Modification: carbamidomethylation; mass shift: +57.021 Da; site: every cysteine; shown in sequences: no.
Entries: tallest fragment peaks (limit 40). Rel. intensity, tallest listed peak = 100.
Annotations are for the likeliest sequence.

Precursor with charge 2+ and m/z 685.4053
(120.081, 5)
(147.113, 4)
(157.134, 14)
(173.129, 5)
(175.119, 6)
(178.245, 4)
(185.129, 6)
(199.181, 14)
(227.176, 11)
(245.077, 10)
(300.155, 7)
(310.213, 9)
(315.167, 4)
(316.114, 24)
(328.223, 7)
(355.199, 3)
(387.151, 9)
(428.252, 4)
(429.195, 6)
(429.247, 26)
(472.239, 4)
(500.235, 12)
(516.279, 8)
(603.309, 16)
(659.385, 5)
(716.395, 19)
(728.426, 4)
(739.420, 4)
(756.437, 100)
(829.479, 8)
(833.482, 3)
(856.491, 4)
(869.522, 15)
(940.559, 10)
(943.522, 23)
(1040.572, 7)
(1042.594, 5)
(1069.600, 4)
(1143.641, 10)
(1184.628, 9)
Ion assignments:
  147.113 y1
  429.247 y5
  516.279 y6
  603.309 y7
  716.395 y8
  829.479 y9
  943.522 y10
  1042.594 y11
  1143.641 y12
  227.176 b2
  328.223 b3
  315.167 y4-NH3
  310.213 b3-H2O
  199.181 a2
  428.252 internal-LTVN
Putative peptide: ILTVNLISSPGAGK [possible, 50%]; alternatively LLTVNLISSPGAGK [possible, 50%]
Leucine and isoleucine cannot be told apart here.
Measured neutral mass: 1368.796 Da

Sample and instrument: Biological source: Moorella thermoacetica ATCC 39073. The sample: strain: ATCC 39073. Proteins were subjected to digestion with trypsin. Spectra from Orbitrap Fusion Lumos, fragmentation method HCD.